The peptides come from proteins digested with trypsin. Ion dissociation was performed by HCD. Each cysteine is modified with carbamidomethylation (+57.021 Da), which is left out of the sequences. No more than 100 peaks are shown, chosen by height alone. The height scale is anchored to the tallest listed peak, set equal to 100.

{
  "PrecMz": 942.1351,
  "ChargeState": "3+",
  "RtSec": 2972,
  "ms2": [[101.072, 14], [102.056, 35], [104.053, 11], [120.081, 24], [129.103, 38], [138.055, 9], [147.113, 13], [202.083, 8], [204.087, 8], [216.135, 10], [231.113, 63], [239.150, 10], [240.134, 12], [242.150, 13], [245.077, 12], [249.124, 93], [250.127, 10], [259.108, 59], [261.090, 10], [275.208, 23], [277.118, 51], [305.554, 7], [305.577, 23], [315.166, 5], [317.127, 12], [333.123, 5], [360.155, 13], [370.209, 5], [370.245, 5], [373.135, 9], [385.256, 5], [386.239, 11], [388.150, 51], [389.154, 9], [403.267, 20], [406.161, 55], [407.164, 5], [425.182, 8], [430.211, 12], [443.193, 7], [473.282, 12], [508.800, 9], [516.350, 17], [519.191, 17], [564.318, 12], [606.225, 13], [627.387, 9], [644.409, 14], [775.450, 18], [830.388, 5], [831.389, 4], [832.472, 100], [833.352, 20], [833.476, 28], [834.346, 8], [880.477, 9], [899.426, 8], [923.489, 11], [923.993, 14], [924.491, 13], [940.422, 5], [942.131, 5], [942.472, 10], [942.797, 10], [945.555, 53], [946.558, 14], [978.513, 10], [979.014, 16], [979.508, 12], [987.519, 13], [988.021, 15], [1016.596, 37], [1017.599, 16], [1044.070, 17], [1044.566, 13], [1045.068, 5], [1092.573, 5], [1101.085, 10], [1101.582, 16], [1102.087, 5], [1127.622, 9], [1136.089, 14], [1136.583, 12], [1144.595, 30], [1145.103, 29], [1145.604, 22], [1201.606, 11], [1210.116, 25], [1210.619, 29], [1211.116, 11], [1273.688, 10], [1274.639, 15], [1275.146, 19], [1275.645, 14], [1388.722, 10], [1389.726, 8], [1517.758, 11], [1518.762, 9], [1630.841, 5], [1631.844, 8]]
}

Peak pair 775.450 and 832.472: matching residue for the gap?
The gap equals 57.022 and corresponds to glycine (G), which has a residue mass of 57.021.

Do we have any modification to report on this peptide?
No, none to report.

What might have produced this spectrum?
EFEMSNLQSKIEDEQALGMQLQKK (99%)

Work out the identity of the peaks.
101.072 imm(Q), 102.056 a1, 104.053 imm(M), 120.081 imm(F), 129.103 y1-H2O, 147.113 y1, 202.083 internal-SN, 216.135 internal-SK, 242.150 internal-LQ, 245.077 internal-ED, 249.124 a2, 250.127 a2 isotope, 259.108 b2-H2O, 261.090 internal-EM, 275.208 y2, 277.118 b2, 315.166 internal-SNL, 317.127 internal-GMQ, 333.123 internal-MSN, 370.209 internal-QLQ, 370.245 internal-LQK, 373.135 internal-DEQ, 385.256 y3-H2O, 386.239 y3-NH3, 388.150 b3-H2O, 389.154 b3-H2O isotope, 403.267 y3, 406.161 b3, 407.164 b3 isotope, 430.211 internal-LGMQ, 473.282 y8²⁺, 508.800 y9²⁺, 516.350 y4, 519.191 b4-H2O, 564.318 y10-NH3²⁺, 606.225 b5-H2O, 627.387 y5-NH3, 644.409 y5, 775.450 y6, 832.472 y7, 833.352 b7-H2O, 833.476 y7 isotope, 923.489 y16²⁺, 923.993 y16²⁺ isotope, 924.491 y16²⁺ 2nd isotope, 940.422 b16²⁺, 942.131 precursor³⁺, 942.472 precursor³⁺ isotope, 945.555 y8, 946.558 y8 isotope, 978.513 y17-H2O²⁺, 979.014 y17-NH3²⁺, 979.508 y17-NH3²⁺ isotope, 987.519 y17²⁺, 988.021 y17²⁺ isotope, 1016.596 y9, 1017.599 y9 isotope, 1044.070 y18²⁺, 1044.566 y18²⁺ isotope, 1045.068 y18²⁺ 2nd isotope, 1092.573 y19-NH3²⁺, 1101.085 y19²⁺, 1101.582 y19²⁺ isotope, 1102.087 y19²⁺ 2nd isotope, 1127.622 y10-NH3, 1136.089 y20-NH3²⁺, 1136.583 y20-NH3²⁺ isotope, 1144.595 y20²⁺, 1145.103 y20²⁺ isotope, 1145.604 y20²⁺ 2nd isotope, 1201.606 y21-NH3²⁺, 1210.116 y21²⁺, 1210.619 y21²⁺ isotope, 1211.116 y21²⁺ 2nd isotope, 1273.688 y11, 1274.639 y22²⁺, 1275.146 y22²⁺ isotope, 1275.645 y22²⁺ 2nd isotope, 1388.722 y12, 1389.726 y12 isotope, 1517.758 y13, 1518.762 y13 isotope, 1630.841 y14, 1631.844 y14 isotope